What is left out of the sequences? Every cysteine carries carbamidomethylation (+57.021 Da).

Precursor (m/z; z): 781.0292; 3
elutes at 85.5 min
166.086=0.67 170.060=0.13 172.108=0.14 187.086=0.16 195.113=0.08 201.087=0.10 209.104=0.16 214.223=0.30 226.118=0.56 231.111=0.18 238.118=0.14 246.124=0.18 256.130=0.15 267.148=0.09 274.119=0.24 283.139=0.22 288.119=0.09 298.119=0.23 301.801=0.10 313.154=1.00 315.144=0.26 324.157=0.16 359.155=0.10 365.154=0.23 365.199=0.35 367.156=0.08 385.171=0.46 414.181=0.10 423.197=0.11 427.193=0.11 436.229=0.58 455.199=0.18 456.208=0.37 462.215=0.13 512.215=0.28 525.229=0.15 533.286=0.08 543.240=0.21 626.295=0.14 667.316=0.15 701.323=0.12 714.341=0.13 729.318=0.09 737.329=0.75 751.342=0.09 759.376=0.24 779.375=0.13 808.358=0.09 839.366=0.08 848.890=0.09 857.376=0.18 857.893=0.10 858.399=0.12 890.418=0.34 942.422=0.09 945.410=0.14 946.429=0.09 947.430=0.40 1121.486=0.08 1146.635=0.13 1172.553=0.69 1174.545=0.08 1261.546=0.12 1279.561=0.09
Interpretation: VQHAPPEMGPQPSAEASWQFF [confident, 99%]
Mass error: +1.0 ppm
Matched intensity: 57%
Backbone bonds with an ion: 12 of 20
Protein match: S-arrestin (Sag, P20443)
Residues: 178-198
Observed mass: 2340.066 Da
Fragment assignments:
mz,ion
166.086,y1
238.118,int PSA-H2O
256.130,int PSA
267.148,b5²⁺
283.139,int GPQ
288.119,int SAE
313.154,y2
324.157,int PPE
359.155,int SAEA
365.199,b3
385.171,int PSAE
414.181,int MGPQ
436.229,b4
456.208,int PSAEA
462.215,int WQF
512.215,int PPEMG
533.286,b5
543.240,int PSAEAS
626.295,b12-H2O²⁺
714.341,b14²⁺
759.376,b7
848.890,b17-H2O²⁺
857.893,b17²⁺
858.399,b17²⁺ 13C
890.418,b8
942.422,b18-NH3²⁺
947.430,b9
1121.486,y20²⁺
1172.553,b11
1279.561,y11-H2O

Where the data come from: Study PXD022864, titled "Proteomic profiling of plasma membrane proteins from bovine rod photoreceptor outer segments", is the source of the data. The study's record names Bos taurus and Mus musculus. Recorded for this sample: material: retina serial section; section number: 3. The digest was prepared with trypsin. The fragmentation method was HCD, and the measurements were made on Q Exactive HF.